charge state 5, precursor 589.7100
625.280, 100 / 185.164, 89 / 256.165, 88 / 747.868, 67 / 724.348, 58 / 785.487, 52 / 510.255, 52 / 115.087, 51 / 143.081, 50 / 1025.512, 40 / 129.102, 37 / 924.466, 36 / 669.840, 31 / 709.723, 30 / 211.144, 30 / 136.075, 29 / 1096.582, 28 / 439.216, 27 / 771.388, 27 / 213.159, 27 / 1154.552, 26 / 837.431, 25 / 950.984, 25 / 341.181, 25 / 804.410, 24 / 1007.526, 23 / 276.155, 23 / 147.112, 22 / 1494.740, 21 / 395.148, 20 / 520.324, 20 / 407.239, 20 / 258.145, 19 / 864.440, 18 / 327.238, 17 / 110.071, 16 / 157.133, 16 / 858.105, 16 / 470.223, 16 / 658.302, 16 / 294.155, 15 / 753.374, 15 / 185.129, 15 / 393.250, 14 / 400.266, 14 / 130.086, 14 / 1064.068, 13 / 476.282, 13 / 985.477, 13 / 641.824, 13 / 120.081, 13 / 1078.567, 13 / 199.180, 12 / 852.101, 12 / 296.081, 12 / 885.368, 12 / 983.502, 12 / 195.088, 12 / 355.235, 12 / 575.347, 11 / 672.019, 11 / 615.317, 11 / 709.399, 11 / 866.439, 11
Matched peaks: {"147.112": "y1 +K", "276.155": "y2 +E", "439.216": "y3 +Y", "510.255": "y4 +A", "625.280": "y5 +D", "724.348": "y6 +V", "837.431": "y7 +L", "924.466": "y8 +S", "1025.512": "y9 +T", "1154.552": "y10 +E", "641.824": "y11(2+) +K", "1494.740": "y13 +PD", "747.868": "y13(2+)", "804.410": "y14(2+) +L", "615.317": "y16(3+) +HV", "950.984": "y17(2+) +G", "1007.526": "y18(2+) +I", "672.019": "y18(3+)", "1064.068": "y19(2+) +I", "143.081": "b2 +AA", "256.165": "b3 +L", "355.235": "b4 +V", "129.102": "y1-H2O", "130.086": "y1-NH3", "258.145": "y2-H2O", "115.087": "a2", "327.238": "a4", "157.133": "int. AL-CO", "185.129": "int. AL", "185.164": "int. LV-CO", "195.088": "int. GH", "211.144": "int. LP", "213.159": "int. LV", "294.155": "int. GHV", "341.181": "int. PDK", "407.239": "int. IGHV", "470.223": "int. PDKE", "658.302": "int. PDKETS", "110.071": "imm. H", "136.075": "imm. Y"}
What it could be:
* AALVGGTTM[Oxidation]IIGHVLPDKETSLVDAYEK - confident, 99%
Modifications: oxidation on M9 | Chemical formula: C130H214N32O43S | Calculated monoisotopic mass: 2943.5263 Da | Precursor mass error: -4.3 ppm | Protein match: Dihydropyrimidinase-related protein 5 (DPYSL5, Q9BPU6) | Protein positions: 88-115 | Protein's organism: Homo sapiens | Residues the ladder does not order: G5-M9, H13-V14, P16-D17

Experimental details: The sample under study is from Homo sapiens. The proteins underwent trypsin digestion. These are HCD spectra.